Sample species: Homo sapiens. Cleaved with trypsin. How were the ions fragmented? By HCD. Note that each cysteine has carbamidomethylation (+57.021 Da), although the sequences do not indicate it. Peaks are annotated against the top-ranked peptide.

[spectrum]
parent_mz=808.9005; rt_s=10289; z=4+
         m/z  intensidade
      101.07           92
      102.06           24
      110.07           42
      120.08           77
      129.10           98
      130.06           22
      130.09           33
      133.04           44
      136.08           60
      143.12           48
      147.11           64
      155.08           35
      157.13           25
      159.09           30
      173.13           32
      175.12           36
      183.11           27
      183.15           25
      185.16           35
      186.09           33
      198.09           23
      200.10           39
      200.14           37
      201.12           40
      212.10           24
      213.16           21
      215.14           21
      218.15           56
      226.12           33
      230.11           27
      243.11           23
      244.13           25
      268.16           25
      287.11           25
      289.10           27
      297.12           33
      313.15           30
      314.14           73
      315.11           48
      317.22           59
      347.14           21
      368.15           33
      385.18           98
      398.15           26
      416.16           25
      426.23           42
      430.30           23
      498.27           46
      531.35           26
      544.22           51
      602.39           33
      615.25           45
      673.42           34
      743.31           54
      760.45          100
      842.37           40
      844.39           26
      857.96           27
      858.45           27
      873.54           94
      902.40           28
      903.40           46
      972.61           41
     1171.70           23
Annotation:
mz,ion
101.07,immonium Q
102.06,immonium E
129.10,y1-H2O
130.09,y1-NH3
133.04,immonium C(cam)
147.11,y1
186.09,b2
200.14,y2-H2O
201.12,y2-NH3
212.10,SAA-H2O internal
218.15,y2
226.12,AAT-H2O internal
230.11,SAA internal
244.13,AAT internal
297.12,b3-NH3
314.14,b3
315.11,PGC internal
317.22,y3
347.14,QM(ox)A internal
368.15,b4-NH3
385.18,b4
416.16,PGCT internal
430.30,y4
498.27,b5
531.35,y5
544.22,PGCTQ internal
602.39,y6
615.25,PGCTQA internal
673.42,y7
760.45,y8
844.39,b8
857.96,y17(2+)
873.54,y9
972.61,y10
1171.70,y12
Best candidate: ANQAIQM(ox)ACQSLGEPGCTQAQVLSAATIVAK
Certainty: 0.99
Modifications: oxidation on M7
Chemical formula: C133H226N40O47S3
Theoretical neutral mass: 3231.5686 Da
Mass error: +1.3 ppm
Share of listed intensity explained: 61%
Protein match: Talin-1 (TLN1, Q9Y490)
Organism: Homo sapiens
Residues the ladder does not order: A1-N2, Q6-A8, C9-E14, P15-Q19, A20-Q21